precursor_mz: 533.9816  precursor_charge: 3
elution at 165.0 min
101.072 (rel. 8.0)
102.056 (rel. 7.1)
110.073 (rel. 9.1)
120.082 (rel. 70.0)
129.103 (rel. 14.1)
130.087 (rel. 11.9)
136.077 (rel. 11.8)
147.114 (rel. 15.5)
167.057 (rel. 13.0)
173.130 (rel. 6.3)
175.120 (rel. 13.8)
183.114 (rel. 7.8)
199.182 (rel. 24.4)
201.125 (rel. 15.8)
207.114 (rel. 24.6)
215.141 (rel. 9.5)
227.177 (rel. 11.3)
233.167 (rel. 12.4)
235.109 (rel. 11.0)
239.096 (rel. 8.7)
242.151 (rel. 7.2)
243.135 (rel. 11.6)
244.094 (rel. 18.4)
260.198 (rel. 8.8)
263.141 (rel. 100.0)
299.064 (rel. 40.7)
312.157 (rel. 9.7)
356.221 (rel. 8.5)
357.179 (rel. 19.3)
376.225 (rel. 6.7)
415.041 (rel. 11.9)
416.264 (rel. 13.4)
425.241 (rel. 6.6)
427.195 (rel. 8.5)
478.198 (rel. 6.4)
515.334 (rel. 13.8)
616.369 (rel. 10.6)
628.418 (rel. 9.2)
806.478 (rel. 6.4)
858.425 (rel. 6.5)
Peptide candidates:
#1 IIEVTLDSLENILK (90%)
Modified residues: none
Elemental formula: C72H126N16O24
Precursor error: +6.2 ppm
Intensity explained: 18%
Bond coverage: 5 of 13
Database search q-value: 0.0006
Organism: Candida albicans
Neutral mass: 1598.923 Da
Order not fixed by the main ion series: V4-L9, E10-I12
Fragment annotation:
101.072 (rel. 8.0) none
102.056 (rel. 7.1) imm. E
110.073 (rel. 9.1) none
120.082 (rel. 70.0) none
129.103 (rel. 14.1) y(1)-H2O
130.087 (rel. 11.9) y(1)-NH3
136.077 (rel. 11.8) none
147.114 (rel. 15.5) y(1)
167.057 (rel. 13.0) none
173.130 (rel. 6.3) none
175.120 (rel. 13.8) none
183.114 (rel. 7.8) none
199.182 (rel. 24.4) a(2)
201.125 (rel. 15.8) none
207.114 (rel. 24.6) none
215.141 (rel. 9.5) none
227.177 (rel. 11.3) b(2)
233.167 (rel. 12.4) none
235.109 (rel. 11.0) none
239.096 (rel. 8.7) none
242.151 (rel. 7.2) none
243.135 (rel. 11.6) none
244.094 (rel. 18.4) none
260.198 (rel. 8.8) y(2)
263.141 (rel. 100.0) none
299.064 (rel. 40.7) none
312.157 (rel. 9.7) none
356.221 (rel. 8.5) b(3)
357.179 (rel. 19.3) none
376.225 (rel. 6.7) none
415.041 (rel. 11.9) none
416.264 (rel. 13.4) none
425.241 (rel. 6.6) none
427.195 (rel. 8.5) none
478.198 (rel. 6.4) none
515.334 (rel. 13.8) none
616.369 (rel. 10.6) y(5)
628.418 (rel. 9.2) none
806.478 (rel. 6.4) none
858.425 (rel. 6.5) none

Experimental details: The sample was obtained from Candida albicans. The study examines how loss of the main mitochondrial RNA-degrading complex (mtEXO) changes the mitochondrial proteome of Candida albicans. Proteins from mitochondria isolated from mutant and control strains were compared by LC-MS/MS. Experimental condition: material: isolated mitochondria; extract: FASP trypsin digest. Protease used: trypsin. Data were collected with HCD fragmentation on LTQ Orbitrap Elite.